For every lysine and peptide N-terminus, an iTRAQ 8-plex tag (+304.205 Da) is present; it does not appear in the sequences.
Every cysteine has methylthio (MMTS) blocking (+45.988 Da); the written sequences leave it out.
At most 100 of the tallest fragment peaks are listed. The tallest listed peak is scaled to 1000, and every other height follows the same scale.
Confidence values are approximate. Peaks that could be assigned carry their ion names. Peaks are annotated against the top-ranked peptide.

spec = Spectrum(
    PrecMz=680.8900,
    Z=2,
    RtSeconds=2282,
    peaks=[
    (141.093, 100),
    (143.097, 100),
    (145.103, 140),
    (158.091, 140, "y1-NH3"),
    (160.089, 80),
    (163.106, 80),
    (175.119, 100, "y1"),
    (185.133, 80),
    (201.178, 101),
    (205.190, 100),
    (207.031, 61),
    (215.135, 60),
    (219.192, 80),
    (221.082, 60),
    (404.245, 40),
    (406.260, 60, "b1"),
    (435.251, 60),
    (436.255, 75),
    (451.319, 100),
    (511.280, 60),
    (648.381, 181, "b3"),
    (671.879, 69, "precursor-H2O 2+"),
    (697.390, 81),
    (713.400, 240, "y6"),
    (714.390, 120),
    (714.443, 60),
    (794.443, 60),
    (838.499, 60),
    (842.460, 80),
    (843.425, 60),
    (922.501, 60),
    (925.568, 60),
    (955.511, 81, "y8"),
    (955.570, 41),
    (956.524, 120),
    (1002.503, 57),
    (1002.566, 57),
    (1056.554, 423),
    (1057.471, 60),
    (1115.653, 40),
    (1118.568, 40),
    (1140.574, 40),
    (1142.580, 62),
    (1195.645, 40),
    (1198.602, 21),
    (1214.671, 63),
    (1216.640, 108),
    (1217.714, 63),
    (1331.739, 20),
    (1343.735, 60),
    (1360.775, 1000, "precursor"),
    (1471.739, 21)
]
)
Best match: TLEPQELAR, probability 0.90
Calculated monoisotopic mass: 1359.7665 Da | Backbone bonds with an ion: 3 of 8 | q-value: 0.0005 | Source protein: Ataxin-2-like protein (ATXN2L, Q8WWM7) | Order not fixed by the main ion series: L2-E3, P4-A8

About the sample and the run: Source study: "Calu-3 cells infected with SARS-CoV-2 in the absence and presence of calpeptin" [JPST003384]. The sample analysed here came from Homo sapiens. The sample: strain: Calu-3; material: cells. The peptides result from digestion with trypsin. Instrument for these spectra: TripleTOF 5600.